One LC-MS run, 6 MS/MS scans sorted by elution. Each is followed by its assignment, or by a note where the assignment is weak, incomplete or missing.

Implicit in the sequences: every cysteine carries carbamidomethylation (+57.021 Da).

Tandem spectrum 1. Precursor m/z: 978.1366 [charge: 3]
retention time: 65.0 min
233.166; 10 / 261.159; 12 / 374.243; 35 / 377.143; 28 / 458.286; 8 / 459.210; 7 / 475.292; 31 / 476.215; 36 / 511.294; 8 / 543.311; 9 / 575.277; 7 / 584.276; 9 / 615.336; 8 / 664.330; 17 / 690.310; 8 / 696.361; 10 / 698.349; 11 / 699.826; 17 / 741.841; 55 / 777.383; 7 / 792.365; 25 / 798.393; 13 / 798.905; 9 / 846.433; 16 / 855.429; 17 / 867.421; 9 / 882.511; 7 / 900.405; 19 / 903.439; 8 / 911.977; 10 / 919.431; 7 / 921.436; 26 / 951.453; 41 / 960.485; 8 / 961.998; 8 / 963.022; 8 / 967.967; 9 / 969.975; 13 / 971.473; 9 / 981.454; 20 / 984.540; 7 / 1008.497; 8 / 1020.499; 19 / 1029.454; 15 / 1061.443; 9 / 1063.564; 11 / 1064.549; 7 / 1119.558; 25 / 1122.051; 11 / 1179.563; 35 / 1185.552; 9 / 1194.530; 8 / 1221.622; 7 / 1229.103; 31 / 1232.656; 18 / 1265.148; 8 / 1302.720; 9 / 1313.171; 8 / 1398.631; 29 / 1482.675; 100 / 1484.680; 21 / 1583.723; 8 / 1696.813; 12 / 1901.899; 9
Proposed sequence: DFNVVDVEIPGQYFADQEVAPDHTVK
Match confidence: 60%
Measured neutral mass: 2931.388 Da
Assigned peaks:
233.166; 10 n/a / 261.159; 12 n/a / 374.243; 35 n/a / 377.143; 28 b3 / 458.286; 8 n/a / 459.210; 7 n/a / 475.292; 31 n/a / 476.215; 36 b4 / 511.294; 8 n/a / 543.311; 9 n/a / 575.277; 7 b5 / 584.276; 9 n/a / 615.336; 8 n/a / 664.330; 17 n/a / 690.310; 8 b6 / 696.361; 10 y6 / 698.349; 11 n/a / 699.826; 17 n/a / 741.841; 55 n/a / 777.383; 7 n/a / 792.365; 25 n/a / 798.393; 13 n/a / 798.905; 9 n/a / 846.433; 16 n/a / 855.429; 17 n/a / 867.421; 9 n/a / 882.511; 7 n/a / 900.405; 19 b8-H2O / 903.439; 8 n/a / 911.977; 10 n/a / 919.431; 7 n/a / 921.436; 26 n/a / 951.453; 41 y17^2 / 960.485; 8 n/a / 961.998; 8 n/a / 963.022; 8 n/a / 967.967; 9 n/a / 969.975; 13 n/a / 971.473; 9 n/a / 981.454; 20 n/a / 984.540; 7 n/a / 1008.497; 8 n/a / 1020.499; 19 n/a / 1029.454; 15 n/a / 1061.443; 9 n/a / 1063.564; 11 n/a / 1064.549; 7 n/a / 1119.558; 25 n/a / 1122.051; 11 y20^2 / 1179.563; 35 y21^2 / 1185.552; 9 n/a / 1194.530; 8 n/a / 1221.622; 7 n/a / 1229.103; 31 y22^2 / 1232.656; 18 n/a / 1265.148; 8 n/a / 1302.720; 9 n/a / 1313.171; 8 n/a / 1398.631; 29 n/a / 1482.675; 100 n/a / 1484.680; 21 n/a / 1583.723; 8 n/a / 1696.813; 12 n/a / 1901.899; 9 y17

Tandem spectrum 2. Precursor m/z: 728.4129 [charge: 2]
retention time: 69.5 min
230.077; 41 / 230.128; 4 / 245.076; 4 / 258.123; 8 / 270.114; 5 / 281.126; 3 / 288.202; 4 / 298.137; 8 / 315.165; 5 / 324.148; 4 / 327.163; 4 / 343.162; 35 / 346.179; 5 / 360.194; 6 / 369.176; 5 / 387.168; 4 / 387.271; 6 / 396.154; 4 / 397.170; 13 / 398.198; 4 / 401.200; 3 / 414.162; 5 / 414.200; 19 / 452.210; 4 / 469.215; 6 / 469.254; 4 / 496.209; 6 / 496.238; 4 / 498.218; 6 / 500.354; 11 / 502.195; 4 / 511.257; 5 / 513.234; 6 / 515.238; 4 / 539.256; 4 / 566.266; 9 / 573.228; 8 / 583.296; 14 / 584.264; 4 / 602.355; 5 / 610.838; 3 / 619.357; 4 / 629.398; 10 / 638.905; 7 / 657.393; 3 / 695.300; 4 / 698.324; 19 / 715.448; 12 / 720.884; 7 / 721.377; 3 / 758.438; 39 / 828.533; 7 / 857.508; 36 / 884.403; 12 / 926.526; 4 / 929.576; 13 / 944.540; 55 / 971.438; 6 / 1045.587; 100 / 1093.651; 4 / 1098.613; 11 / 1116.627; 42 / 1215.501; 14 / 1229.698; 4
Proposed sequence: LSYYTILNLLSR
Match confidence: 90%
Calculated mass: 1454.8133 Da
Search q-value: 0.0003
Measured neutral mass: 1454.811 Da
Assigned peaks:
230.077; 41 n/a / 230.128; 4 n/a / 245.076; 4 n/a / 258.123; 8 n/a / 270.114; 5 n/a / 281.126; 3 n/a / 288.202; 4 n/a / 298.137; 8 n/a / 315.165; 5 n/a / 324.148; 4 n/a / 327.163; 4 n/a / 343.162; 35 n/a / 346.179; 5 b3-H2O / 360.194; 6 n/a / 369.176; 5 n/a / 387.168; 4 n/a / 387.271; 6 n/a / 396.154; 4 n/a / 397.170; 13 n/a / 398.198; 4 n/a / 401.200; 3 n/a / 414.162; 5 n/a / 414.200; 19 n/a / 452.210; 4 n/a / 469.215; 6 n/a / 469.254; 4 n/a / 496.209; 6 n/a / 496.238; 4 n/a / 498.218; 6 n/a / 500.354; 11 n/a / 502.195; 4 n/a / 511.257; 5 n/a / 513.234; 6 n/a / 515.238; 4 n/a / 539.256; 4 n/a / 566.266; 9 n/a / 573.228; 8 n/a / 583.296; 14 n/a / 584.264; 4 n/a / 602.355; 5 y5 / 610.838; 3 n/a / 619.357; 4 y10-H2O^2 / 629.398; 10 n/a / 638.905; 7 n/a / 657.393; 3 n/a / 695.300; 4 n/a / 698.324; 19 n/a / 715.448; 12 y6 / 720.884; 7 n/a / 721.377; 3 n/a / 758.438; 39 n/a / 828.533; 7 y7 / 857.508; 36 n/a / 884.403; 12 n/a / 926.526; 4 n/a / 929.576; 13 y8 / 944.540; 55 n/a / 971.438; 6 n/a / 1045.587; 100 n/a / 1093.651; 4 n/a / 1098.613; 11 n/a / 1116.627; 42 n/a / 1215.501; 14 n/a / 1229.698; 4 n/a

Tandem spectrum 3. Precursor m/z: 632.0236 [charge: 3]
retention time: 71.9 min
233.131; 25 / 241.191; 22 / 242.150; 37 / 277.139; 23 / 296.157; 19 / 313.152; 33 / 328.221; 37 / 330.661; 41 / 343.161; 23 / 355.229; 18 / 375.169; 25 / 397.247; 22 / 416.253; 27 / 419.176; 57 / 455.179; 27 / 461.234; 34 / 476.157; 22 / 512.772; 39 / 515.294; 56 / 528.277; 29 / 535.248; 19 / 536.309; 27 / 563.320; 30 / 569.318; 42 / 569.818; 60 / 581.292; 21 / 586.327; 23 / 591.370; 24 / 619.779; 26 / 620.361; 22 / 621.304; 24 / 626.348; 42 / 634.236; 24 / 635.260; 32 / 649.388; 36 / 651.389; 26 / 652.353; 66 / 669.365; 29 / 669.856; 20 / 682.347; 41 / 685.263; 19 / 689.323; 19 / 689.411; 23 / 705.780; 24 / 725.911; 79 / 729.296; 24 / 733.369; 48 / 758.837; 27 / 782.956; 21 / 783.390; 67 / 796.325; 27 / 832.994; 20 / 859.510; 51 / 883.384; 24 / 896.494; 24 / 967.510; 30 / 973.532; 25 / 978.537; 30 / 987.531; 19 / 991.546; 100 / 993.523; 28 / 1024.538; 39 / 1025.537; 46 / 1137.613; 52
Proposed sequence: TQTILSILGAIMHATPAR
Match confidence: 99%
Calculated mass: 1893.0506 Da
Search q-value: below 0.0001
Measured neutral mass: 1893.049 Da
Assigned peaks:
233.131; 25 n/a / 241.191; 22 n/a / 242.150; 37 int LGA / 277.139; 23 n/a / 296.157; 19 n/a / 313.152; 33 b3-H2O / 328.221; 37 int TIL / 330.661; 41 n/a / 343.161; 23 n/a / 355.229; 18 n/a / 375.169; 25 n/a / 397.247; 22 n/a / 416.253; 27 n/a / 419.176; 57 n/a / 455.179; 27 n/a / 461.234; 34 n/a / 476.157; 22 n/a / 512.772; 39 y10^2 / 515.294; 56 y5 / 528.277; 29 n/a / 535.248; 19 n/a / 536.309; 27 n/a / 563.320; 30 n/a / 569.318; 42 y11^2 / 569.818; 60 n/a / 581.292; 21 n/a / 586.327; 23 n/a / 591.370; 24 n/a / 619.779; 26 n/a / 620.361; 22 n/a / 621.304; 24 n/a / 626.348; 42 precursor-NH3^3 / 634.236; 24 n/a / 635.260; 32 n/a / 649.388; 36 n/a / 651.389; 26 n/a / 652.353; 66 y6 / 669.365; 29 y13^2 / 669.856; 20 n/a / 682.347; 41 n/a / 685.263; 19 n/a / 689.323; 19 n/a / 689.411; 23 n/a / 705.780; 24 n/a / 725.911; 79 b14^2 / 729.296; 24 n/a / 733.369; 48 n/a / 758.837; 27 n/a / 782.956; 21 n/a / 783.390; 67 y7 / 796.325; 27 n/a / 832.994; 20 y16^2 / 859.510; 51 n/a / 883.384; 24 n/a / 896.494; 24 y8 / 967.510; 30 y9 / 973.532; 25 n/a / 978.537; 30 n/a / 987.531; 19 n/a / 991.546; 100 n/a / 993.523; 28 n/a / 1024.538; 39 y10 / 1025.537; 46 y10+i / 1137.613; 52 y11

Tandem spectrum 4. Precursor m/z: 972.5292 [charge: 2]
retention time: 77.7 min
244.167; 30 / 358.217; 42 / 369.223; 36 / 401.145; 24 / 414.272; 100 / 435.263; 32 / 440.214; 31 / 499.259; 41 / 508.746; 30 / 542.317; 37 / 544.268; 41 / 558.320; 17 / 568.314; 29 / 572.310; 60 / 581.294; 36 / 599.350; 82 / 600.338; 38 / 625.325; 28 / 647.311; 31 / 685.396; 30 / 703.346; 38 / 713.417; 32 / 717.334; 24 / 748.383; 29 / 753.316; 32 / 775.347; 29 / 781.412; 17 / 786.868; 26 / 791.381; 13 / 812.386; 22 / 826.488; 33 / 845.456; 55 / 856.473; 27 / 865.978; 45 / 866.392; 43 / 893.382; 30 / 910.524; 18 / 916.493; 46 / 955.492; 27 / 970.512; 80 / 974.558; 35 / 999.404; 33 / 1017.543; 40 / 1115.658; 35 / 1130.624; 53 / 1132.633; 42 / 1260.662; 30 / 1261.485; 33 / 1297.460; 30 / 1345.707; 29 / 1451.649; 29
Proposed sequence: DVPFLIELTAM[Oxidation]VGQPGLK
Match confidence: 90%
Calculated mass: 1943.0438 Da
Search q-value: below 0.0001
Measured neutral mass: 1943.044 Da
Assigned peaks:
244.167; 30 n/a / 358.217; 42 n/a / 369.223; 36 n/a / 401.145; 24 n/a / 414.272; 100 y4 / 435.263; 32 n/a / 440.214; 31 n/a / 499.259; 41 n/a / 508.746; 30 n/a / 542.317; 37 n/a / 544.268; 41 n/a / 558.320; 17 n/a / 568.314; 29 n/a / 572.310; 60 b5 / 581.294; 36 n/a / 599.350; 82 y6 / 600.338; 38 int PFLIE / 625.325; 28 n/a / 647.311; 31 n/a / 685.396; 30 b6 / 703.346; 38 n/a / 713.417; 32 n/a / 717.334; 24 n/a / 748.383; 29 n/a / 753.316; 32 n/a / 775.347; 29 n/a / 781.412; 17 n/a / 786.868; 26 n/a / 791.381; 13 n/a / 812.386; 22 n/a / 826.488; 33 n/a / 845.456; 55 y8 / 856.473; 27 y16-H2O^2 / 865.978; 45 n/a / 866.392; 43 n/a / 893.382; 30 n/a / 910.524; 18 n/a / 916.493; 46 y9 / 955.492; 27 n/a / 970.512; 80 n/a / 974.558; 35 n/a / 999.404; 33 n/a / 1017.543; 40 y10 / 1115.658; 35 n/a / 1130.624; 53 y11 / 1132.633; 42 n/a / 1260.662; 30 n/a / 1261.485; 33 n/a / 1297.460; 30 n/a / 1345.707; 29 b12 / 1451.649; 29 n/a

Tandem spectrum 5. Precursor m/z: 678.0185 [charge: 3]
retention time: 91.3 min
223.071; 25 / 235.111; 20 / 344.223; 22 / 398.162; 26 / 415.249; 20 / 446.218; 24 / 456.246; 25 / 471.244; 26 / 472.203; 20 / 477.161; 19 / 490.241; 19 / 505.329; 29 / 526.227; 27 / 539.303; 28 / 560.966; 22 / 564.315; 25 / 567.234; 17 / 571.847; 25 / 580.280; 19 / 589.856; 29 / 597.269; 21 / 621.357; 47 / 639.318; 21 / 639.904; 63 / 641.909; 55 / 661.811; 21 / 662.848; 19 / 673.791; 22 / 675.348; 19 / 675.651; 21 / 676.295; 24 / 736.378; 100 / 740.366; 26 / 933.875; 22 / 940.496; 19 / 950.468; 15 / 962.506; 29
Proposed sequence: LNIDELLEENLDFWLR
Match confidence: 90%
Calculated mass: 2031.0313 Da
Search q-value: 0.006
Measured neutral mass: 2031.034 Da
Assigned peaks:
223.071; 25 n/a / 235.111; 20 n/a / 344.223; 22 n/a / 398.162; 26 n/a / 415.249; 20 n/a / 446.218; 24 n/a / 456.246; 25 b4 / 471.244; 26 n/a / 472.203; 20 n/a / 477.161; 19 n/a / 490.241; 19 n/a / 505.329; 29 n/a / 526.227; 27 n/a / 539.303; 28 n/a / 560.966; 22 n/a / 564.315; 25 n/a / 567.234; 17 n/a / 571.847; 25 n/a / 580.280; 19 n/a / 589.856; 29 n/a / 597.269; 21 n/a / 621.357; 47 y4 / 639.318; 21 n/a / 639.904; 63 n/a / 641.909; 55 n/a / 661.811; 21 n/a / 662.848; 19 n/a / 673.791; 22 n/a / 675.348; 19 n/a / 675.651; 21 n/a / 676.295; 24 n/a / 736.378; 100 y5 / 740.366; 26 n/a / 933.875; 22 n/a / 940.496; 19 b8 / 950.468; 15 n/a / 962.506; 29 n/a

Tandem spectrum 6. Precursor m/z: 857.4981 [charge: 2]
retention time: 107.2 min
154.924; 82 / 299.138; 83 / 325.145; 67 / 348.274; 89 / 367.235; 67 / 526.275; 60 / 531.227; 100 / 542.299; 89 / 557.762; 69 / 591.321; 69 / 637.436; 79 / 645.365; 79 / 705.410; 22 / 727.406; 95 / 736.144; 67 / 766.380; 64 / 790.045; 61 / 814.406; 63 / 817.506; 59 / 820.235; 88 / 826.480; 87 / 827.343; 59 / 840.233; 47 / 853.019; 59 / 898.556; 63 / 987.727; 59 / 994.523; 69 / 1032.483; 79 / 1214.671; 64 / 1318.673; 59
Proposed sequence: [Gln->pyro-Glu]-QLLFLEVAILPFATR
Match confidence: 90%
Calculated mass: 1712.9865 Da
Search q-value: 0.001
Taxon: Arabidopsis thaliana
Measured neutral mass: 1712.982 Da
Assigned peaks:
154.924; 82 n/a / 299.138; 83 n/a / 325.145; 67 n/a / 348.274; 89 n/a / 367.235; 67 n/a / 526.275; 60 n/a / 531.227; 100 n/a / 542.299; 89 n/a / 557.762; 69 n/a / 591.321; 69 y5 / 637.436; 79 n/a / 645.365; 79 n/a / 705.410; 22 n/a / 727.406; 95 b6 / 736.144; 67 n/a / 766.380; 64 n/a / 790.045; 61 n/a / 814.406; 63 n/a / 817.506; 59 y7 / 820.235; 88 n/a / 826.480; 87 b7 / 827.343; 59 n/a / 840.233; 47 n/a / 853.019; 59 n/a / 898.556; 63 n/a / 987.727; 59 n/a / 994.523; 69 n/a / 1032.483; 79 n/a / 1214.671; 64 n/a / 1318.673; 59 n/a

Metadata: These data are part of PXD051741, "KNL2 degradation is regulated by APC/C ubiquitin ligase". The biological source of the sample is Arabidopsis thaliana. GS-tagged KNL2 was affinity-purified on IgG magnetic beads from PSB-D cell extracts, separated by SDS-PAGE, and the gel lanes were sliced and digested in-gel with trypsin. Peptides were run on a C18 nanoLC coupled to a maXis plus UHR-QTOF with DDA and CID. Conditions of this sample: extract: IgG bead affinity purification, in-gel tryptic digest. The peptides result from digestion with trypsin. Source instrument: maXis.